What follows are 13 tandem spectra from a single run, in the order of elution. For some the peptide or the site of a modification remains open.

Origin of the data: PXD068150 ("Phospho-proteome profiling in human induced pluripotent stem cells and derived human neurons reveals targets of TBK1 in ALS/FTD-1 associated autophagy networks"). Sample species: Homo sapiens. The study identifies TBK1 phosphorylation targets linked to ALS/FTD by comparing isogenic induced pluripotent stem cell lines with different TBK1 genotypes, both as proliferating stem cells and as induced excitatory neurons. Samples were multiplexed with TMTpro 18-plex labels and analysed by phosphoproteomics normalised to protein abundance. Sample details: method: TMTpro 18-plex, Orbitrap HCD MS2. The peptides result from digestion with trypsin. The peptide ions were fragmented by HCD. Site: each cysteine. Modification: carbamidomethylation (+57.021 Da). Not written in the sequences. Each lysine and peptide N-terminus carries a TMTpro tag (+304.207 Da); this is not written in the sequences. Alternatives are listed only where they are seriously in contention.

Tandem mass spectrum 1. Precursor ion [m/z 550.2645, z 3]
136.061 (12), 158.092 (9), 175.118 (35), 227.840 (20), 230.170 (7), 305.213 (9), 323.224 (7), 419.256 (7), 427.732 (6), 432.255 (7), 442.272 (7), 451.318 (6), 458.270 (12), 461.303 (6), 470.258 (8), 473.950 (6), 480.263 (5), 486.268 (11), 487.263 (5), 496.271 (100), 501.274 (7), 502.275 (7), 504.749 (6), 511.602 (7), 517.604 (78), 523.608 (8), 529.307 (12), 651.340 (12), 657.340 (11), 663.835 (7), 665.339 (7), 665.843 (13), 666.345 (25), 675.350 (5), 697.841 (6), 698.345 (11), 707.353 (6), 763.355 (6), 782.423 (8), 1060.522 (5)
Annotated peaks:
* 158.09 = y1-NH3+
* 175.12 = y1+
* 305.21 = intact tag
* 458.27 = y4+
* 517.60 = p-H3PO4+++
* 529.31 = y5+
* 782.42 = y8-NH3+
Candidates:
  S(ph)SSGM(ox)GGRAPVSR 0.40
  SS(ph)SGM(ox)GGRAPVSR 0.30
  SSS(ph)GM(ox)GGRAPVSR 0.20
These differ only in where the modification sits.
Protein: RNA-binding motif protein, X chromosome (RBMX, P38159); Location: 173-185; Taxon: Homo sapiens

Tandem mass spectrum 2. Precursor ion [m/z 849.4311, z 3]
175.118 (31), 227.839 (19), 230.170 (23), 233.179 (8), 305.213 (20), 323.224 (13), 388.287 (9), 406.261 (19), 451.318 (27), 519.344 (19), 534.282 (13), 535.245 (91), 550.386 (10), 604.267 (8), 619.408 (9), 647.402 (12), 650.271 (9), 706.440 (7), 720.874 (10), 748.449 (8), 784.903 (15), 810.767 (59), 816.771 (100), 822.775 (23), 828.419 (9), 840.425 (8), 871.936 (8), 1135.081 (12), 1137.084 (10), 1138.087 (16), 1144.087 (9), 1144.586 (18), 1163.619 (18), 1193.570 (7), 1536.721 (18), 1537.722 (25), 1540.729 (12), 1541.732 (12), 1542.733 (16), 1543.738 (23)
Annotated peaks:
* 305.21 = intact tag
* 451.32 = y1+
* 534.28 = b2+
* 550.39 = y2+
* 619.41 = y3-H3PO4+
* 706.44 = y4-H3PO4+
* 720.87 = b7++
* 784.90 = b8++
* 816.77 = p-H3PO4+++
* 828.42 = b9++
* 871.94 = b10++
Candidates:
  NDKSEEEQSSSS(ph)VK 0.90
  NDKSEEEQSSS(ph)SVK 0.10
These differ only in where the modification sits.
Formula: C84[13C]21H176N21[15N]6O42P; Protein: Heterogeneous nuclear ribonucleoproteins C1/C2 (HNRNPC, P07910); Location: 230-243; Taxon: Homo sapiens; Residues the ladder does not order: N1-D2, K3-E7, S11-S12

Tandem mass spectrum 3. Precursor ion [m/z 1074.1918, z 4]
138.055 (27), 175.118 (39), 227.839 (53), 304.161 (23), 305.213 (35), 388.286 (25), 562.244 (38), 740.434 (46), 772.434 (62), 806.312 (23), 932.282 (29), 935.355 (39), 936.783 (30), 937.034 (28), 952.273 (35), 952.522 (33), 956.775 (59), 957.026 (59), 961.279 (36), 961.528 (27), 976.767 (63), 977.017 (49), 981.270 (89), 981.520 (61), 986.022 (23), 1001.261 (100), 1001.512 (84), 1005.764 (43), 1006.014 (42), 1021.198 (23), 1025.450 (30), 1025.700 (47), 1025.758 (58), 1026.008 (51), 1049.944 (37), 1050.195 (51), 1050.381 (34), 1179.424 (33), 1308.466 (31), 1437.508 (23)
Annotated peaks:
* 175.12 = y1+
* 304.16 = y2+
* 305.21 = intact tag
* 562.24 = y4+
* 772.43 = b8++
* 806.31 = y6+
* 935.36 = y7+
* 952.52 = b12-H3PO4++
* 1001.51 = b12++
* 1050.38 = y8+
* 1179.42 = y9+
* 1308.47 = y10+
* 1437.51 = y11+
Candidates:
  M(ox)HNLHGTKPPPS(ph)EGS(ph)DEEEEEEDEEDEEER 0.85
  something else 0.15
Formula: C156[13C]14H261N41[15N]4O78P2S; Protein: Glutamate-rich WD repeat-containing protein 1 (GRWD1, Q9BQ67); Location: 108-137; Taxon: Homo sapiens; Residues the ladder does not order: M1-K8, P9-S12, E13-E19, E25-D26

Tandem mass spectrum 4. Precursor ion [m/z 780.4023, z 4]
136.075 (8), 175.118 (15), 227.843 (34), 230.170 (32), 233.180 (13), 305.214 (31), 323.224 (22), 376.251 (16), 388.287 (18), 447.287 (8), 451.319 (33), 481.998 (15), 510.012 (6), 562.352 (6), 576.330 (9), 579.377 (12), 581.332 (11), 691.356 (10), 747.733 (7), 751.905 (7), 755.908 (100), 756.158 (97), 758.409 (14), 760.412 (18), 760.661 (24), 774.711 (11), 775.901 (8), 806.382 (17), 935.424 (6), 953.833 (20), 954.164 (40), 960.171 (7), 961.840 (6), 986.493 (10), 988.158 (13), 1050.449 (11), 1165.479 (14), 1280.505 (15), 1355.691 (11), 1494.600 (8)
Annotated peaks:
* 305.21 = intact tag
* 376.25 = b1+
* 447.29 = b2+
* 451.32 = y1+
* 482.00 = y4+++
* 562.35 = y2-NH3+
* 576.33 = b3+
* 579.38 = y2+
* 691.36 = b4+
* 755.91 = p-H3PO4++++
* 756.16 = p-H3PO4++++ isotope
* 775.90 = p-H2O++++
* 806.38 = b5+
* 935.42 = b6+
* 1050.45 = b7+
* 1165.48 = b8+
* 1280.51 = b9+
* 1494.60 = b11+
Candidates:
  AAEDDEDDDVDT(ph)KKQK 0.99
Formula: C104[13C]28H217N24[15N]8O50P; Protein: Prothymosin alpha (PTMA, P06454); Location: 91-106; Taxon: Homo sapiens; Residues the ladder does not order: V10-D11

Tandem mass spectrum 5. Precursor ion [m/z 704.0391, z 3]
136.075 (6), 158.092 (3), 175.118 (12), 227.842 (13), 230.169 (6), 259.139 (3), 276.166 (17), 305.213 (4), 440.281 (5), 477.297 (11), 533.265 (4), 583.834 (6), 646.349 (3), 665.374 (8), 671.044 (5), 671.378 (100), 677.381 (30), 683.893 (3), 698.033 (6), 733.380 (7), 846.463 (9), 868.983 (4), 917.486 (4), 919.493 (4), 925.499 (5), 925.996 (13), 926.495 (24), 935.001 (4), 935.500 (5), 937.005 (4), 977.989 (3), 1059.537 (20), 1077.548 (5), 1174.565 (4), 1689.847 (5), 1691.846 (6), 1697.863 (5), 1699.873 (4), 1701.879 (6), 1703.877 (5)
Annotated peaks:
* 158.09 = y1-NH3+
* 175.12 = y1+
* 259.14 = y2-NH3+
* 276.17 = y2+
* 305.21 = intact tag
* 477.30 = b3++
* 533.27 = y4+
* 583.83 = b6-H3PO4++
* 646.35 = y5+
* 671.38 = p-H3PO4+++
* 683.89 = b8-H3PO4++
* 698.03 = p-H2O+++
* 733.38 = y6+
* 846.46 = y7+
* 868.98 = b11-H3PO4++
* 1059.54 = y10-H3PO4+
* 1174.57 = y11-H3PO4+
Candidates:
  TKDSGS(ph)ISLQETR 0.70
  TKDS(ph)GSISLQETR 0.25
These differ only in where the modification sits.
Protein: STE20-like serine/threonine-protein kinase (SLK, Q9H2G2); Location: 774-786; Taxon: Homo sapiens

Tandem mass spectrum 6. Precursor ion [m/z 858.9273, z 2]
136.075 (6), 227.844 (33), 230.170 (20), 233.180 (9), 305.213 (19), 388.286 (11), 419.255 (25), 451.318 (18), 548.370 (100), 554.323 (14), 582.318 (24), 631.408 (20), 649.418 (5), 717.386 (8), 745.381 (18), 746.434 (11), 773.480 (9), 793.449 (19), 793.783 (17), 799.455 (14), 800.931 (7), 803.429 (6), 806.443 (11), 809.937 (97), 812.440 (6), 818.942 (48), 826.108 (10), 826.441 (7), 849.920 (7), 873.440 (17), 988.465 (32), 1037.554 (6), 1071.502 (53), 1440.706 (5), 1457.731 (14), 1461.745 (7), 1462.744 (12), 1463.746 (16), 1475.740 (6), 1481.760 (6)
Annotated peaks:
* 136.08 = immonium Y
* 305.21 = intact tag
* 419.26 = b1+
* 451.32 = y1+
* 548.37 = y2+
* 554.32 = a2+
* 582.32 = b2+
* 631.41 = y3-H3PO4+
* 717.39 = a3+
* 745.38 = b3+
* 746.43 = y4-H3PO4+
* 809.94 = p-H3PO4++
* 849.92 = p-H2O++
* 873.44 = b4+
* 988.47 = b5+
* 1037.55 = y6-H3PO4+
* 1071.50 = b6-H3PO4+
Candidates:
  NYYQDT(ph)PK 0.99
Formula: C62[13C]14H116N13[15N]4O25P; Protein: Nucleolar protein 16 (NOP16, Q9Y3C1); Location: 139-146; Taxon: Homo sapiens; Residues the ladder does not order: none

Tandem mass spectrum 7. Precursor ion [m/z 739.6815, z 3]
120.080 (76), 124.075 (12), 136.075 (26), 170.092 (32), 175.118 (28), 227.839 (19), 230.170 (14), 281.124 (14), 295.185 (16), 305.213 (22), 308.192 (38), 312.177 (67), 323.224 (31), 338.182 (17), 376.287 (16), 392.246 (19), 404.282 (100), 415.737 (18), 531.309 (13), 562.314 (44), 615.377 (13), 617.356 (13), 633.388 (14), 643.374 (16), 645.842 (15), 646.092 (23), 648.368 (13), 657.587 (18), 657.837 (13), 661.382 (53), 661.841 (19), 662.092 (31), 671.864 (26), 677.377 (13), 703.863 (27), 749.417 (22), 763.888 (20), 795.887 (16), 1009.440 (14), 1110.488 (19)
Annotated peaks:
* 120.08 = immonium F
* 175.12 = y1+
* 305.21 = intact tag
* 312.18 = y2+
* 376.29 = a1+
* 404.28 = b1+
* 648.37 = b3+
* 749.42 = b4+
* 1009.44 = y9-H3PO4+
* 1110.49 = y10-H3PO4+
Candidates:
  VPM(ox)TFITNS(ph)NGEVDHR 0.85
  something else 0.15
Formula: C85[13C]7H147N24[15N]2O33PS; Protein: Zinc finger protein 281 (ZNF281, Q9Y2X9); Location: 845-860; Taxon: Homo sapiens; Residues the ladder does not order: P2-M3, F5-D14

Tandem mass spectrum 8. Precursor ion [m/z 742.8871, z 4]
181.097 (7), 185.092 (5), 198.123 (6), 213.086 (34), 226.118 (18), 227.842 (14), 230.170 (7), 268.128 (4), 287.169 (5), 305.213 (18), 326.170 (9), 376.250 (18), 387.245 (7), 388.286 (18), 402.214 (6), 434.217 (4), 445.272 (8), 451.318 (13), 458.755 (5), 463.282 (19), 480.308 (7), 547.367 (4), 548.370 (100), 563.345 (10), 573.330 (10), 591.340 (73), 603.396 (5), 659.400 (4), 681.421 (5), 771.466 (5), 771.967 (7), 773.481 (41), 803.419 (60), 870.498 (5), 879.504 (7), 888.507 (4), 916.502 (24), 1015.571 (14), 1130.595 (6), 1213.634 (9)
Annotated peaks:
* 185.09 = int(PD-CO)
* 198.12 = int(QP-CO)
* 213.09 = int(PD)
* 226.12 = int(QP)
* 305.21 = intact tag
* 326.17 = int(PDL)
* 376.25 = b1+
* 387.25 = y4++
* 445.27 = b2-H2O+
* 451.32 = y1+
* 463.28 = b2+
* 548.37 = y2+
* 563.35 = a3+
* 573.33 = b3-H2O+
* 591.34 = b3+
* 603.40 = y5++
* 659.40 = y3-NH3+
* 681.42 = y7-H3PO4++
* 773.48 = y4+
* 803.42 = b5+
* 888.51 = a6+
* 916.50 = b6+
* 1015.57 = b7+
* 1130.60 = b8+
* 1213.63 = b9-H3PO4+
Candidates:
  ASQPDLVDT(ph)PTSS(ph)KPQPK 0.50
  ASQPDLVDT(ph)PTS(ph)SKPQPK 0.30
  ASQPDLVDTPT(ph)SS(ph)KPQPK 0.10
  ASQPDLVDTPT(ph)S(ph)SKPQPK 0.05
These differ only in where the modification sits.
Protein: Proliferation marker protein Ki-67 (MKI67, P46013); Location: 1739-1756; Taxon: Homo sapiens

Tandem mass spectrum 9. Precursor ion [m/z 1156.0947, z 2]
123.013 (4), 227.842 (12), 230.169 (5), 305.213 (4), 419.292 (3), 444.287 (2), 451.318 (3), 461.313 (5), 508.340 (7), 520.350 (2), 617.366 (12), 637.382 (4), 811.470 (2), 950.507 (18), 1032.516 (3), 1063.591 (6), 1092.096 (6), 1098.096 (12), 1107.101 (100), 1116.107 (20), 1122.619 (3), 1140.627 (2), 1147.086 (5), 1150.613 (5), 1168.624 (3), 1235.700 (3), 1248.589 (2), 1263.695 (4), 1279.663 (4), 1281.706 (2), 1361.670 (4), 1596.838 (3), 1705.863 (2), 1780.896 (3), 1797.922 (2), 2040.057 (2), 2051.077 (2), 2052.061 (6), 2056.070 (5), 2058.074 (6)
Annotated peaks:
* 305.21 = intact tag
* 451.32 = y1+
* 461.31 = b1+
* 508.34 = y2+
* 520.35 = a2+
* 617.37 = b3-H3PO4+
* 637.38 = y3+
* 950.51 = y6+
* 1032.52 = b6+
* 1063.59 = y7+
* 1107.10 = p-H3PO4++
* 1147.09 = p-H2O++
* 1150.61 = b8-H3PO4+
* 1248.59 = b8+
* 1263.70 = b9-H3PO4+
* 1279.66 = y9+
* 1361.67 = b9+
* 1596.84 = y12+
* 1705.86 = b13-H3PO4+
Candidates:
  RSS(ph)GFISELPSEEGK 0.60
  RS(ph)SGFISELPSEEGK 0.40
These differ only in where the modification sits.
Protein: F-actin-uncapping protein LRRC16A (CARMIL1, Q5VZK9); Location: 966-980; Taxon: Homo sapiens

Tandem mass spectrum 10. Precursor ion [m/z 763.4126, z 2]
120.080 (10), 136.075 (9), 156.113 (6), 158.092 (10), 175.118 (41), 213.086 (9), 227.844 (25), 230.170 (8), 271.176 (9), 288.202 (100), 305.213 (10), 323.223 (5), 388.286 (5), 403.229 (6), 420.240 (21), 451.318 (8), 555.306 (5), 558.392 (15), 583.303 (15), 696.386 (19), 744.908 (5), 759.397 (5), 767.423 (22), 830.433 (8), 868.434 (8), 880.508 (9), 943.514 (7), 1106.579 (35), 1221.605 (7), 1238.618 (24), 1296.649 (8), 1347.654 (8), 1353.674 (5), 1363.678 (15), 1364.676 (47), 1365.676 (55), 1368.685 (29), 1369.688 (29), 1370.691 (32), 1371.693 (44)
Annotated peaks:
* 136.08 = immonium Y
* 158.09 = y1-NH3+
* 175.12 = y1+
* 271.18 = y2-NH3+
* 288.20 = y2+
* 305.21 = intact tag
* 403.23 = y3+
* 420.24 = b1+
* 555.31 = a2+
* 583.30 = b2+
* 696.39 = b3+
* 759.40 = y6+
* 767.42 = b4+
* 830.43 = y7+
* 880.51 = b5+
* 943.51 = y8+
* 1106.58 = y9+
* 1238.62 = b8+
Candidates:
  DYIALNEDLR 0.85
  DYLALNEDLR 0.10
I/L variants: identical fragment masses.
Formula: C61[13C]7H109N15[15N]2O22; Residues the ladder does not order: N6-E7

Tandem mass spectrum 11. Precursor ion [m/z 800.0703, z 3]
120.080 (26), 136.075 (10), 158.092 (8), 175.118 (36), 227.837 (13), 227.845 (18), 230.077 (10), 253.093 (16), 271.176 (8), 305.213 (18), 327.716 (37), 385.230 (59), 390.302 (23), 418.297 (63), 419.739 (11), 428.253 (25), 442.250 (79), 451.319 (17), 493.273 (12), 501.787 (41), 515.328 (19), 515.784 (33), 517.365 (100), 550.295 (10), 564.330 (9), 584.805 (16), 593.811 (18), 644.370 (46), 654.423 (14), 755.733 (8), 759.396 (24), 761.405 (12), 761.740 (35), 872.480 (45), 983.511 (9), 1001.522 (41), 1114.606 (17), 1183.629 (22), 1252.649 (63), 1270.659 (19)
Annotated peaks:
* 120.08 = immonium F
* 158.09 = y1-NH3+
* 175.12 = y1+
* 230.08 = int(DN)
* 253.09 = int(HD)
* 271.18 = y2-NH3+
* 305.21 = intact tag
* 327.72 = b3++
* 385.23 = b4++
* 390.30 = a1+
* 418.30 = b1+
* 442.25 = b5++
* 515.33 = y4+
* 515.78 = b6++
* 517.37 = b2+
* 550.30 = b7-H2O++
* 593.81 = b8-H3PO4++
* 644.37 = y5+
* 654.42 = b3+
* 759.40 = y6+
* 872.48 = y7+
* 983.51 = y8-H2O+
* 1001.52 = y8+
* 1114.61 = y9+
* 1183.63 = y10-H3PO4+
* 1270.66 = y11-H3PO4+
Candidates:
  IVHDNFSS(ph)LELDENLLR 0.65
  IVHDNFS(ph)SLELDENLLR 0.35
These differ only in where the modification sits.
Protein: INO80 complex subunit D (INO80D, Q53TQ3); Location: 721-737; Taxon: Homo sapiens

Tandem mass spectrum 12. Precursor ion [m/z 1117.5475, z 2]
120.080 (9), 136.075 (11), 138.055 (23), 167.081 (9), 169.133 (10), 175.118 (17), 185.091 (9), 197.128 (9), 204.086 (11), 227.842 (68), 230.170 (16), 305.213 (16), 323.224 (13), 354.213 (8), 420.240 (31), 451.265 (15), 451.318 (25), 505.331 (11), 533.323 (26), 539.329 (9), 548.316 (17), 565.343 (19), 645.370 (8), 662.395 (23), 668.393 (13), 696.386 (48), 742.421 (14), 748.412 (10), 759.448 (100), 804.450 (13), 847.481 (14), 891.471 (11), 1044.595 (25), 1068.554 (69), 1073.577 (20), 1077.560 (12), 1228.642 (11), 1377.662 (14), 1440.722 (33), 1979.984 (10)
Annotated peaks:
* 136.08 = immonium Y
* 169.13 = int(VP-CO)
* 175.12 = y1+
* 197.13 = int(VP)
* 305.21 = intact tag
* 354.21 = y3-NH3+
* 420.24 = b1+
* 451.27 = y4-NH3+
* 505.33 = a2+
* 533.32 = b2+
* 548.32 = y5-NH3+
* 565.34 = y5+
* 645.37 = y6-NH3+
* 662.40 = y6+
* 668.39 = a3+
* 696.39 = b3+
* 742.42 = y7-NH3+
* 759.45 = y7+
* 1044.60 = y9+
* 1068.55 = p-H3PO4++
* 1228.64 = y11-H3PO4+
* 1377.66 = b9-H3PO4+
* 1440.72 = y13-H3PO4+
Candidates:
  DLYPDS(ph)DWVPPPPPVR 0.99
Formula: C95[13C]7H150N21[15N]2O31P; Protein: RNA-binding protein 15 (RBM15, Q96T37); Location: 579-594; Taxon: Homo sapiens; Residues the ladder does not order: P4-D7, W8-V9, P12-V15

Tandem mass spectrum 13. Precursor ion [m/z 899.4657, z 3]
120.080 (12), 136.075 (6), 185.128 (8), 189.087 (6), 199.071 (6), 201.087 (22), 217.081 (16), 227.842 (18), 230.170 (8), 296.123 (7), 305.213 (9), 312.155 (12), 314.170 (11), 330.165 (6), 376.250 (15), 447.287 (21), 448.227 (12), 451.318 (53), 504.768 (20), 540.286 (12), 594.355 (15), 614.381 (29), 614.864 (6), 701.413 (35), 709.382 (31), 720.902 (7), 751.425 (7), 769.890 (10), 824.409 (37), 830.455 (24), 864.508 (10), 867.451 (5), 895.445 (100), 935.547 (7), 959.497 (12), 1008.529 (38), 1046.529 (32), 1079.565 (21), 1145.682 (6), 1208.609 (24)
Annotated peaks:
* 120.08 = immonium F
* 136.08 = immonium Y
* 185.13 = int(AI)
* 189.09 = int(DT-CO)
* 199.07 = int(DT-H2O)
* 201.09 = int(AE)
* 217.08 = int(DT)
* 305.21 = intact tag
* 312.16 = int(LDT-H2O)
* 314.17 = int(IAE)
* 330.17 = int(LDT)
* 376.25 = b1+
* 447.29 = b2+
* 451.32 = y1+
* 594.36 = b3+
* 614.38 = y2+
* 701.41 = y3+
* 709.38 = b4+
* 824.41 = b5+
* 830.46 = y4+
* 867.45 = a6+
* 895.45 = b6+
* 959.50 = y5+
* 1008.53 = b7+
* 1046.53 = y6+
* 1079.57 = b8+
* 1208.61 = b9+
Candidates:
  AAFDDAIAELDTLSEESYK 0.99
Formula: C107[13C]14H188N22[15N]4O42; Protein: 14-3-3 protein epsilon (YWHAE, P62258); Location: 197-215; Taxon: Homo sapiens; Residues the ladder does not order: L10-L13